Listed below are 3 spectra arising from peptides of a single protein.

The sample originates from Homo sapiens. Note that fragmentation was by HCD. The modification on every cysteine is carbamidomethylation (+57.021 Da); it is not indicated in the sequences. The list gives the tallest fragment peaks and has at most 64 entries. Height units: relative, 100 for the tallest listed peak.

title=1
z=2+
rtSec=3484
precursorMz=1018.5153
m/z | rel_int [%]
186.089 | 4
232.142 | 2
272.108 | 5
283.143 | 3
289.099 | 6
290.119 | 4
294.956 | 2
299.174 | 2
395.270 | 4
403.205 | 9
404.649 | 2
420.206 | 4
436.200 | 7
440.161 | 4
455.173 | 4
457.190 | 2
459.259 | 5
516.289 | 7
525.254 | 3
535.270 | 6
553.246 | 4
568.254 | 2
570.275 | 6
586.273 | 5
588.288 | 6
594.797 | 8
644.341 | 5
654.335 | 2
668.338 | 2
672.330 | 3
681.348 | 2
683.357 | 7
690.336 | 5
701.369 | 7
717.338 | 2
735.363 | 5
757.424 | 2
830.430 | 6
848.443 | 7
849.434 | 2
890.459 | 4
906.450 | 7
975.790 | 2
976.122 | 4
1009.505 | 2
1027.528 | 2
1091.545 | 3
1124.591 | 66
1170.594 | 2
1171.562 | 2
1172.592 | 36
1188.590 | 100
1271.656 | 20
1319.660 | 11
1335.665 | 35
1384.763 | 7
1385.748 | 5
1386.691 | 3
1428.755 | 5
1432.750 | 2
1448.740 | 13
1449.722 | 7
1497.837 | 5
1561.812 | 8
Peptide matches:
1. QCSVLLFPGQGSQVVGM(+15.99)GR (0.99)
Assignments: 1188.59 [y12] | 1124.59 [y12-CH4SO] | 1335.67 [y13] | 1271.66 [y13-CH4SO] | 1448.74 [y14] | 403.21 [int. VVGM(+15.99)] | 1561.81 [y15] | 594.80 [y12^2+] | 906.45 [y9] | 436.20 [y4] | 701.37 [b6] | 683.36 [b6-H2O] | 848.44 [b7] | 830.43 [b7-H2O] | 535.27 [y5] | 588.29 [b5] | 570.28 [b5-H2O] | 289.10 [b2] | 1497.84 [y15-CH4SO] | 186.09 [int. GQ] | 283.14 [int. PGQ] | 1091.55 [y11] | 457.19 [b4-H2O] | 232.14 [y2] | 668.34 [y13^2+] | 1171.56 [y12-NH3] | 849.43 [y8] | 1009.51 [parent-H2O^2+]

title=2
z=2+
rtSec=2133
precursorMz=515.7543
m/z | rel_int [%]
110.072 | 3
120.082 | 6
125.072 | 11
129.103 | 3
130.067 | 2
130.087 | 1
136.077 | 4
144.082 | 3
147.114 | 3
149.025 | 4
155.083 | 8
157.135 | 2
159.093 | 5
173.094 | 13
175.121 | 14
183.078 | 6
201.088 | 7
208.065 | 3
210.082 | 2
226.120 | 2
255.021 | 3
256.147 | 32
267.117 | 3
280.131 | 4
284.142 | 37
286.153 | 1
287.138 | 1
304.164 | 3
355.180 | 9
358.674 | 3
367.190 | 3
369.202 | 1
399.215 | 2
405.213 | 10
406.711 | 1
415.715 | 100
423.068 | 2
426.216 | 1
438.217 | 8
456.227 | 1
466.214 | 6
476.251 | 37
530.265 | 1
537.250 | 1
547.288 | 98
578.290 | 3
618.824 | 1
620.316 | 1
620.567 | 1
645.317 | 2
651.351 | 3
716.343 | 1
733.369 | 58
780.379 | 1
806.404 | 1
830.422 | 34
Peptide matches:
1. EAPWAATER (0.99)
Assignments: 415.72 [y7^2+] | 547.29 [y5] | 733.37 [y6] | 476.25 [y4] | 284.14 [int. PW] | 830.42 [y7] | 256.15 [int. PW-CO] | 175.12 [y1] | 173.09 [a2] | 405.21 [y3] | 355.18 [int. APW] | 201.09 [b2] | 183.08 [b2-H2O] | 466.21 [b4-H2O] | 159.09 [immonium W] | 280.13 [b3-H2O] | 358.67 [y6-NH3^2+] | 304.16 [y2] | 367.19 [y6^2+] | 406.71 [y7-H2O^2+] | 286.15 [y2-H2O] | 530.27 [y5-NH3] | 537.25 [b5-H2O] | 716.34 [y6-NH3] | 426.22 [int. APWA] | 287.14 [y2-NH3]

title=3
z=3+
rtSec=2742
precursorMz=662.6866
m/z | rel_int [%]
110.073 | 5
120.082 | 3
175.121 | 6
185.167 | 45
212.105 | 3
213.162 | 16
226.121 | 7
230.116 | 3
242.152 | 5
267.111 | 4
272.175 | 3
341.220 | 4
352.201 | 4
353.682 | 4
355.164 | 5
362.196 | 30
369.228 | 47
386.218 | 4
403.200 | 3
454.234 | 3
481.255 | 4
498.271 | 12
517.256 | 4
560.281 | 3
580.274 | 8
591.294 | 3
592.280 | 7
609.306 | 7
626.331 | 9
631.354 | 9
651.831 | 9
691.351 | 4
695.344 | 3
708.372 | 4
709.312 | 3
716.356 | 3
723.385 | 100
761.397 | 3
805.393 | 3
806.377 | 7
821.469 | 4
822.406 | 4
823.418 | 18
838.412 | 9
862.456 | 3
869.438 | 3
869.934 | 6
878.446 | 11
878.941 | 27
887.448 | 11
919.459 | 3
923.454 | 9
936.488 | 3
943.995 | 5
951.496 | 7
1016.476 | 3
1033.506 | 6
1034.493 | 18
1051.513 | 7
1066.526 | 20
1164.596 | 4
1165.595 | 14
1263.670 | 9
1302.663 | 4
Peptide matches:
1. VLQTLEHVDLDPQEPPR (0.99)
Assignments: 723.39 [y6] | 369.23 [y3] | 185.17 [a2] | 362.20 [y6^2+] | 878.94 [y15-NH3^2+] | 1066.53 [y9] | 823.42 [y14^2+] | 213.16 [b2] | 1165.60 [y10] | 498.27 [y4] | 878.45 [y15-H2O^2+] | 887.45 [y15^2+] | 626.33 [y5] | 651.83 [y11^2+] | 838.41 [y7] | 1263.67 [b11] | 226.12 [int. PQ] | 951.50 [y8] | 609.31 [y5-NH3] | 175.12 [y1] | 944.00 [y16^2+] | 110.07 [immonium H] | 355.16 [int. PQE] | 242.15 [int. LQ] | 352.20 [y3-NH3] | 1302.66 [y11] | 353.68 [y6-NH3^2+] | 341.22 [b3] | 267.11 [int. EH] | 716.36 [y12^2+] | 272.18 [y2] | 454.23 [int. LDPQ] | 230.12 [int. QT] | 212.11 [int. QT-H2O]

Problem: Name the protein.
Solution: Malonyl-CoA-acyl carrier protein transacylase, mitochondrial (MCAT, Q8IVS2).

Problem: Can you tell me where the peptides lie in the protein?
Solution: EAPWAATER (48-56), QCSVLLFPGQGSQVVGMGR (61-79), VLQTLEHVDLDPQEPPR (374-390).

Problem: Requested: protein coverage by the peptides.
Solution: The coverage comes to 45 of 390 residues, or 12%.